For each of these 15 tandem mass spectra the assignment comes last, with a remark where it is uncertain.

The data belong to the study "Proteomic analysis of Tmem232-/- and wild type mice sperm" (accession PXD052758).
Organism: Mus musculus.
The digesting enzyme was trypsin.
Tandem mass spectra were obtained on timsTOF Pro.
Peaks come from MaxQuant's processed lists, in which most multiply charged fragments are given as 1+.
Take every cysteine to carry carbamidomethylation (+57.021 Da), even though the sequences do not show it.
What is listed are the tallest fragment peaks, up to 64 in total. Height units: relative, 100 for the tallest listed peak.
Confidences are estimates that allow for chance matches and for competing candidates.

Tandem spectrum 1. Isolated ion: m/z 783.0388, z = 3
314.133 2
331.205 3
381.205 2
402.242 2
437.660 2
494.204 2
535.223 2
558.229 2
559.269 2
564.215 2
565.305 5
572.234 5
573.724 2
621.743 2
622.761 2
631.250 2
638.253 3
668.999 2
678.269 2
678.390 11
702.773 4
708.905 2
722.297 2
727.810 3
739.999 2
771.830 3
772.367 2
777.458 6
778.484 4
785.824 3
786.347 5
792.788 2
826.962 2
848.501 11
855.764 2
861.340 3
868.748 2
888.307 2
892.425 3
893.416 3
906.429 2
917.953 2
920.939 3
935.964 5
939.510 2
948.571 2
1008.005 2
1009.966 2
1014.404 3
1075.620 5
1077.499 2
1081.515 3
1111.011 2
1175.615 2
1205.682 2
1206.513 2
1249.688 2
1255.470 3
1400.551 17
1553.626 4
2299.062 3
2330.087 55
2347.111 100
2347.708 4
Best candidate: QGQYSPMAIEEQVAVIYAGVR and a calcium ion in place of two protons (+37.947 Da), position not fixed by the fragments (confidence 0.90)
Protein match: ATP synthase F(1) complex subunit alpha, mitochondrial (Atp5f1a, Q03265) | Protein's organism: Mus musculus
Fragment annotation: b12 (1400.551); y6 (678.390); y8 (848.501); y7 (777.458); y10 (1075.620); y5 (565.305); y17 2+ (935.964); b14-NH3 (1553.626); b11-NH3 (1255.470); y16 2+ (892.425); y19 2+ (1081.515); y3 (331.205); y4 (402.242)

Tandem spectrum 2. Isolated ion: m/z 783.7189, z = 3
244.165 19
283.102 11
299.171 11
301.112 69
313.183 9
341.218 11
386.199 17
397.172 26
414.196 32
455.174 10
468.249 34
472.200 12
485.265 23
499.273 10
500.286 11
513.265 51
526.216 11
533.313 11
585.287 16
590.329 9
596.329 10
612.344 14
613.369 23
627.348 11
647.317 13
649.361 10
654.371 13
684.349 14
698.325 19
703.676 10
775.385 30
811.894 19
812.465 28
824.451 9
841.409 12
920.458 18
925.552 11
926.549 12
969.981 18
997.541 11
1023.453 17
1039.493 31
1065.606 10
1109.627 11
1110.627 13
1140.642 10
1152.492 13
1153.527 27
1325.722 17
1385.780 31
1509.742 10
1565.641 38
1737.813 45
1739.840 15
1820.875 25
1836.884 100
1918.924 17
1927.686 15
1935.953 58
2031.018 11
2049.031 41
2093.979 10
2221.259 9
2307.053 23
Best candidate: N[Deamidated]GQLVVDNLEINTYQCKDPK (confidence 0.85) / NGQ[Deamidated]LVVDNLEINTYQCKDPK (confidence 0.10)
The fragments leave the site open.
Modified residues: deamidation on N1 | Theoretical neutral mass: 2348.1318 Da | Bonds covered: 12 of 19 | Protein match: Glyceraldehyde-3-phosphate dehydrogenase, testis-specific (Gapdhs, Q64467) | Protein's organism: Mus musculus
Fragment annotation, taking the likeliest candidate: y15 (1836.884); b3 (301.112); y16 (1935.953); b5 (513.265); y14 (1737.813); y17 (2049.031); b4 (414.196); y8 (1039.493); y6 (775.385); y9 (1153.527); b4-NH3 (397.172); y2 (244.165); y13 2+ (811.894); y11 2+ (698.325); y16-NH3 (1918.924); b6 (612.344); y5 (647.317); int DNLE (472.200); b8 (841.409); int GQL (299.171); int QLV (341.218); b3-H2O (283.102); y17-H2O (2031.018)

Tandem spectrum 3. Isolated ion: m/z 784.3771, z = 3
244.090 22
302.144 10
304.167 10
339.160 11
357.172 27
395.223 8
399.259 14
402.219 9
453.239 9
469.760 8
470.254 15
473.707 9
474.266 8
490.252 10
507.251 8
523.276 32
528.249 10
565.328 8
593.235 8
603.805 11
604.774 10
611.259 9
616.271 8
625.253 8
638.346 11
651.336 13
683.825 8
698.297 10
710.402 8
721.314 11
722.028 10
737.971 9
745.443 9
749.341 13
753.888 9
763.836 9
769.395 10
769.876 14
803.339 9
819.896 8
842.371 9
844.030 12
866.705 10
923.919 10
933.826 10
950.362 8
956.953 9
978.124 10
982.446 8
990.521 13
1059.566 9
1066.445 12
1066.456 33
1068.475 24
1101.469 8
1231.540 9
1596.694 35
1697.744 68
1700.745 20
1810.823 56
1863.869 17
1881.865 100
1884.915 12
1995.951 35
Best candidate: ENLLALTTTYYN[Ammonia-loss]EGHCVLEK (confidence 0.35) / other (confidence 0.65)
Fragment annotation: y16 (1881.865); y14 (1697.744); y15 (1810.823); y13 (1596.694); b3 (357.172); y9 (1068.475); b2 (244.090); y16-H2O (1863.869); b4 (470.254); int LALT (399.259); b3-H2O (339.160); b4-NH3 (453.239); y10 (1231.540); y10 2+ (616.271)

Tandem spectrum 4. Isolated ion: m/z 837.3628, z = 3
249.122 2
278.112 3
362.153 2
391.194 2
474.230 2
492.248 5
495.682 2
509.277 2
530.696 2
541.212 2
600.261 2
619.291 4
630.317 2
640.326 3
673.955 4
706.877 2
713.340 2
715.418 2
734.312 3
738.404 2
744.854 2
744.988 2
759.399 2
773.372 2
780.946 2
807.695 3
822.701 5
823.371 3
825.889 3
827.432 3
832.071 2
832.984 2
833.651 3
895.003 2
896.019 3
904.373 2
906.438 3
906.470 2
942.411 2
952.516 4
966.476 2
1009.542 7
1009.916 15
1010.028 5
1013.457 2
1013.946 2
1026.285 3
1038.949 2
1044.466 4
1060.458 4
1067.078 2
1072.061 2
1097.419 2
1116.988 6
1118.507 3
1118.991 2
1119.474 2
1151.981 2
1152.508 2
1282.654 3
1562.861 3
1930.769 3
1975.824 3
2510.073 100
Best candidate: YNLTPTIFFCATPPDDGNLCR + a calcium ion in place of two protons (+37.947 Da) (site open) (confidence 0.40) / other (confidence 0.60)
Fragment annotation: precursor (2510.073); y17 2+ (1009.916); y19 2+ (1116.988); b4 (492.248); y5 (619.291); y18 2+ (1060.458); y6 (734.312); b17-H2O (1930.769); b2 (278.112); y19 3+ (744.988); b4-H2O (474.230); b3 (391.194); y9 2+ (541.212)

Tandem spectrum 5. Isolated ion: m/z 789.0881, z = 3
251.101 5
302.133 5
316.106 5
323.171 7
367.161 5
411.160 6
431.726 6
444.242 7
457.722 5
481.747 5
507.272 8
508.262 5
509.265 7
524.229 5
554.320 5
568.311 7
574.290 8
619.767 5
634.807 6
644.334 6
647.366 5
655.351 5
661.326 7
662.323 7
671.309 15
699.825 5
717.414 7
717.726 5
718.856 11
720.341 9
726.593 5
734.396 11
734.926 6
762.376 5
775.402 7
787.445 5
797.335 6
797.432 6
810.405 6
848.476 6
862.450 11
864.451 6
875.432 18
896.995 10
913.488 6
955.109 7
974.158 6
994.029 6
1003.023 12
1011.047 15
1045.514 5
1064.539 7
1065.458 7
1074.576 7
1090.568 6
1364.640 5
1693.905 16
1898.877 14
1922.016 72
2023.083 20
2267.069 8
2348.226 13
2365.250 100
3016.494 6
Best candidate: TDKVEVLQQVLLDQQVQFGR with a sodium ion in place of a proton (+21.982 Da) (unlocalised) (confidence 0.40) / other (confidence 0.60)
Fragment annotation: precursor (2365.250); y16 (1922.016); y14 (1693.905); y17 2+ (1011.047); y6 (734.396); y7 (862.450); y15 2+ (896.995); y4 (507.272); b4 (444.242); b17 2+ (994.029); b8 (913.488); y7 2+ (431.726)

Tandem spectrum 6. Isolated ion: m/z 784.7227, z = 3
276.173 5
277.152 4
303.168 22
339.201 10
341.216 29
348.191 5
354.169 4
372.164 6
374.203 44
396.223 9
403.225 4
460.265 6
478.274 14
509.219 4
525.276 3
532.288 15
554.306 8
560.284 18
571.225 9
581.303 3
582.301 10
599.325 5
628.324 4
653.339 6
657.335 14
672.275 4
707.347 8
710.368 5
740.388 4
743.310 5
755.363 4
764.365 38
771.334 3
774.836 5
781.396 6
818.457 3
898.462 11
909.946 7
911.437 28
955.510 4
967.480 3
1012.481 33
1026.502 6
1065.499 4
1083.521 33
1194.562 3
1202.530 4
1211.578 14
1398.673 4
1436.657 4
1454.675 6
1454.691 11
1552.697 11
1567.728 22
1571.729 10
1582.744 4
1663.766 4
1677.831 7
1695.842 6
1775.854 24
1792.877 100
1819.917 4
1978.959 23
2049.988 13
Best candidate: [Delta:H(2)C(2)]-YIAWPLQGWQATFGGGDHPPK (confidence 0.90)
Modified residues: an acetaldehyde adduct on the N-terminus | Theoretical neutral mass: 2351.1487 Da | Bonds covered: 15 of 20 | Protein match: Glutathione S-transferase class-mu 26 kDa isozyme (P08515) | Protein's organism: Schistosoma japonicum
Fragment annotation: y17 (1792.877); b3 (374.203); y8 (764.365); y10 (1012.481); y11 (1083.521); y3 (341.216); y9 (911.437); y17-NH3 (1775.854); y18 (1978.959); b2 (303.168); b4 (560.284); a4 (532.288); y12 (1211.578); b5 (657.335); y4 (478.274); y19 (2049.988); int PLQ (339.201); int PLQGW (582.301); int PLQG (396.223); y7 (707.347); y16-H2O (1677.831); y16 (1695.842); y14 (1454.675); int QGW (372.164); y4-H2O (460.265); y15 (1582.744); b8 (955.510); y11-H2O (1065.499); y14-H2O (1436.657); y12-NH3 (1194.562)

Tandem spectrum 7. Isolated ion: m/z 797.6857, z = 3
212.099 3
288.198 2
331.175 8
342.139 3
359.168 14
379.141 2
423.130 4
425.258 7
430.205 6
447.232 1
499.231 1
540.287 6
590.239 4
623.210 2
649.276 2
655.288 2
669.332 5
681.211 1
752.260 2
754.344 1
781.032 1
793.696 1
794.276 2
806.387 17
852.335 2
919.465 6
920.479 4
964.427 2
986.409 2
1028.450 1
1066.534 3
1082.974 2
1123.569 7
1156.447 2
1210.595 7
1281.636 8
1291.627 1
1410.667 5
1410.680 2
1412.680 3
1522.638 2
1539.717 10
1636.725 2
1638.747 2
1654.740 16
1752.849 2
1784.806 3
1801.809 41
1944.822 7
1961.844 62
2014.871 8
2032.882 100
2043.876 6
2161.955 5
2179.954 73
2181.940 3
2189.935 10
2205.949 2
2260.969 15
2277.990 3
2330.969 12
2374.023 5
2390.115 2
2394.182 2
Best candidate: [Delta:H(2)C(2)]-NAFACFDEEASGFIHEDHLR (confidence 0.90)
Modified residues: an acetaldehyde adduct on the N-terminus | Theoretical neutral mass: 2390.0386 Da | Bonds covered: 17 of 19 | Protein match: Myosin regulatory light polypeptide 9 (Myl9, Q9CQ19) | Protein's organism: Mus musculus
Fragment annotation: y17 (2032.882); y18 (2179.954); y16 (1961.844); y15 (1801.809); y6 (806.387); y14 (1654.740); b3 (359.168); y13 (1539.717); a3 (331.175); y17-H2O (2014.871); y11 (1281.636); y9 (1123.569); y10 (1210.595); y3 (425.258); y16-NH3 (1944.822); b4 (430.205); y4 (540.287); y7 (919.465); y5 (669.332); y18-H2O (2161.955); b5 (590.239); int CFD (423.130); y15-NH3 (1784.806); b2 (212.099); y8 (1066.534); b3-NH3 (342.139); y14-H2O (1636.725); int FAC (379.141); y2 (288.198); y12 (1410.680); b7 (852.335)

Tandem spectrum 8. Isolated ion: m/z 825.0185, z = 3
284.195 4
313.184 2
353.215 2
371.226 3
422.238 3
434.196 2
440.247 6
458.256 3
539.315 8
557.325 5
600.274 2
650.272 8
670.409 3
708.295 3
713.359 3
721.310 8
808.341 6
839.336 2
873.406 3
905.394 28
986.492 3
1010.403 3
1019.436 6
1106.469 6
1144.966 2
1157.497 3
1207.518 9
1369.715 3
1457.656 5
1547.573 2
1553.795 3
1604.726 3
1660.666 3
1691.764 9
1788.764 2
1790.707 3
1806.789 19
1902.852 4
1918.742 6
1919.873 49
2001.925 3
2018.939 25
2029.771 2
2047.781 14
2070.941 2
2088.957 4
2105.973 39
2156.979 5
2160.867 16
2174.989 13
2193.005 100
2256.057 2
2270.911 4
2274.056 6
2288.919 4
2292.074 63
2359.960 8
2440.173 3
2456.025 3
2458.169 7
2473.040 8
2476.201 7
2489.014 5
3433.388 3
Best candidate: IAQLEEELEEEQGNMEAMSDR + a sodium ion in place of a proton (+21.982 Da) (site open) (confidence 0.40) / other (confidence 0.60)
Fragment annotation: y18 (2160.867); y17 (2047.781); y20 (2359.960); precursor (2473.040); y16 (1918.742); y19-H2O (2270.911); y19 (2288.919); y6 (708.295); y14 (1660.666); y9 (1010.403); y13 (1547.573); b3 (313.184); y19 2+ (1144.966); y7 (839.336); y17-H2O (2029.771)

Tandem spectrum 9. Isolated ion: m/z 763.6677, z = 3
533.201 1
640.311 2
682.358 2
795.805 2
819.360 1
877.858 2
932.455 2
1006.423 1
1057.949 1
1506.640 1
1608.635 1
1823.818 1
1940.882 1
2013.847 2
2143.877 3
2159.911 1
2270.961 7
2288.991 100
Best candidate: RPEEQCQDNAELDFISGMK with a sodium ion in place of a proton (+21.982 Da); the site is not settled (confidence 0.40) / other (confidence 0.60)
Fragment annotation: precursor (2288.991); y6 (682.358); b13-NH3 2+ (795.805); b14 2+ (877.858); y8 (932.455); b5 (640.311); b17 2+ (1006.423); y7 (819.360); y18-H2O 2+ (1057.949)

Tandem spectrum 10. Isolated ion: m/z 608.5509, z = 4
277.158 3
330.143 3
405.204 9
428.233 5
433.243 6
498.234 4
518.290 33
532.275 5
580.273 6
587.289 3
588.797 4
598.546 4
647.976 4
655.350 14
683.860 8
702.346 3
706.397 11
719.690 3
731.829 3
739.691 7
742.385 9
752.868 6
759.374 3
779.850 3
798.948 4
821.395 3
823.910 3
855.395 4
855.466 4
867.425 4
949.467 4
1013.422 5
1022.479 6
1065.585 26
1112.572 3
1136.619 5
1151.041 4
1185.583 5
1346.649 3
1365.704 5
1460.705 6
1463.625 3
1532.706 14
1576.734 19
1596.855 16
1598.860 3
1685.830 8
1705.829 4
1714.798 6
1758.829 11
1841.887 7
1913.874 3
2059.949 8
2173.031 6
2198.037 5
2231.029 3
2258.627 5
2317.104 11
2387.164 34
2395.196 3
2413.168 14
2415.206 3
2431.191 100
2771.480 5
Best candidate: LTLYDIAHTPGVAADLSHIETR + a calcium ion in place of two protons (+37.947 Da) (site open) (confidence 0.40) / other (confidence 0.60)
Fragment annotation: precursor (2431.191); y4 (518.290); b15 (1576.734); y5 (655.350); b17-H2O (1758.829); y6 (742.385); y3 (405.204); y20 3+ (739.691); y14 2+ (752.868); y7 2+ (428.233); y21-NH3 2+ (1151.041); y7 (855.466); b18 (1913.874); y13 2+ (702.346); y15 2+ (821.395); b15-H2O 2+ (779.850)

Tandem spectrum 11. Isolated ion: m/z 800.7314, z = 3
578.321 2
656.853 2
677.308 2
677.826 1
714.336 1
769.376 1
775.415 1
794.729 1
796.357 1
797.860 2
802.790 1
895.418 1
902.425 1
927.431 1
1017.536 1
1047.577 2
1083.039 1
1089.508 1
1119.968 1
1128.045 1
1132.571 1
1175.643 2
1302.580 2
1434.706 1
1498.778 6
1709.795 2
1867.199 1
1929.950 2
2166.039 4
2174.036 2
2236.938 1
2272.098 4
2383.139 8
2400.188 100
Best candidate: KVNESTQN[Deamidated]WHQLENIGNFIK (confidence 0.75) / KVN[Deamidated]ESTQNWHQLENIGNFIK (confidence 0.05) / KVNESTQ[Deamidated]NWHQLENIGNFIK (confidence 0.05)
The fragments leave the site open.
Protein match: Calponin-1 (Cnn1, Q08091) | Protein's organism: Mus musculus
Fragment annotation, taking the likeliest candidate: precursor (2400.188); y12 (1498.778); y19 (2272.098); b14 (1709.795); y5 (578.321); b11 2+ (677.308); y10 (1175.643); y11 2+ (656.853); y16 (1929.950); y9 (1047.577); y19-NH3 2+ (1128.045); precursor-H2O 3+ (794.729); b7-H2O (769.376); b8 (902.425)

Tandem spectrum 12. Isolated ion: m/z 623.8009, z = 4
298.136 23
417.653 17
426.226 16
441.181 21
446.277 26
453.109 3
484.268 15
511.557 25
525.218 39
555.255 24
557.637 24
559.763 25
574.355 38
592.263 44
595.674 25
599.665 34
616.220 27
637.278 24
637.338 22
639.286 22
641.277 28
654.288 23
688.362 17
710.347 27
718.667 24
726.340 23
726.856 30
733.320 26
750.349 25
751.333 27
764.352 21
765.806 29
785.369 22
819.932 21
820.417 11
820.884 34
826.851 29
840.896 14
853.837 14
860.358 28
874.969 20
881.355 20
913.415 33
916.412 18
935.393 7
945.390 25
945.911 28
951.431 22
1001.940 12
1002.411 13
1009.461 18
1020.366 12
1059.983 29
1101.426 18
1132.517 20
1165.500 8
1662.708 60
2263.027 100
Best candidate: none found

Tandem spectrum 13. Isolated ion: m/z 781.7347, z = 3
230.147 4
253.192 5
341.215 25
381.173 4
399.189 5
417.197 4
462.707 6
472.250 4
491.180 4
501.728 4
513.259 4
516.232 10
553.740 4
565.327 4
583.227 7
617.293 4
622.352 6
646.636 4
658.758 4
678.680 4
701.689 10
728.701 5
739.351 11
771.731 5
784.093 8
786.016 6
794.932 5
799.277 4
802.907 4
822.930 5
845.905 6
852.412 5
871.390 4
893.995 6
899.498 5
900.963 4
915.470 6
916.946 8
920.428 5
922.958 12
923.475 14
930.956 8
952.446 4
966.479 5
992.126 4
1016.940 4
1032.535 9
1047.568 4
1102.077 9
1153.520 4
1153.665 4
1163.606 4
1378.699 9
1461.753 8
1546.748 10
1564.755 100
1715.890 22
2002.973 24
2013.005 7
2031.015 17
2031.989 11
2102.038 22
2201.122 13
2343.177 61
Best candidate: AAVAWEAGKPLSIEEIEVAPPK plus a calcium ion in place of two protons (+37.947 Da), site not determined (confidence 0.90)
Protein match: Alcohol dehydrogenase class-3 (Adh5, P28474) | Protein's organism: Mus musculus
Fragment annotation: precursor (2343.177); y3 (341.215); b19 (2002.973); y16 (1715.890); y19 (2102.038); y18 (2031.015); y20 (2201.122); y17 2+ (922.958); y9-H2O 2+ (516.232); b17 2+ (916.946); y18-H2O (2013.005); y6-H2O (622.352); b18 2+ (966.479); y8 (920.428); y15 2+ (822.930); b16 2+ (852.412); b12-H2O (1163.606)

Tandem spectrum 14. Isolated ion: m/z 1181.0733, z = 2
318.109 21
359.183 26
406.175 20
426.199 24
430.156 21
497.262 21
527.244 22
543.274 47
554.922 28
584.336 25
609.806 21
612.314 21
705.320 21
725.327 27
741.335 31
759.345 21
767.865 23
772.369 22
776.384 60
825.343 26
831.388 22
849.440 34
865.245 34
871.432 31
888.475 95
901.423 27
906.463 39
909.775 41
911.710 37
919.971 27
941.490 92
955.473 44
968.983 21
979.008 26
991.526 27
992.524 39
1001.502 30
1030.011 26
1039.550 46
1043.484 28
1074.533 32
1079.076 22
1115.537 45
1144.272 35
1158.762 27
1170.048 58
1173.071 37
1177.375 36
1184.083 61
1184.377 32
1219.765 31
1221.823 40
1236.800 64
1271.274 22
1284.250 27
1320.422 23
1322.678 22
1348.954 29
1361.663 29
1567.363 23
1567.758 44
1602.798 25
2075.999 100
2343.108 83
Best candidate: DVASLGSQ[Deamidated]LQDTQELLQEETR (confidence 0.40) / other (confidence 0.60)
Fragment annotation: y18 (2075.999); y7 (888.475); b6 (543.274); b11 (1115.537); b8-H2O (741.335); y11 (1361.663); y15-NH3 2+ (901.423); y18-NH3 2+ (1030.011); y13 (1602.798); b8 (759.345)

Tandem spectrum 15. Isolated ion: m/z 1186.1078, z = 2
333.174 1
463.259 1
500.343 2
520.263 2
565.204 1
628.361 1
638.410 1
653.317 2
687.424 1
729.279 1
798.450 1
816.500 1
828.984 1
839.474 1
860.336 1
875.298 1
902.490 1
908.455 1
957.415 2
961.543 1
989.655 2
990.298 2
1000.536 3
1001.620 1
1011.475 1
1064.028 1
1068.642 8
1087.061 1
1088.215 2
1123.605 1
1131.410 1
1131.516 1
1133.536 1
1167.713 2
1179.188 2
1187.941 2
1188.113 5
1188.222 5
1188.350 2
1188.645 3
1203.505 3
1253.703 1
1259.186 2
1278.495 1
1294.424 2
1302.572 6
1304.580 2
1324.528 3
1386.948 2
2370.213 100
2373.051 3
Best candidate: AQGDPMEEVVM[Oxidation]VPGVQNSLLLK at M+1 (confidence 0.60) / other (confidence 0.40)
Fragment annotation: precursor (2370.213); y10 (1068.642); b12 (1302.572); b11 (1203.505); y11 (1167.713)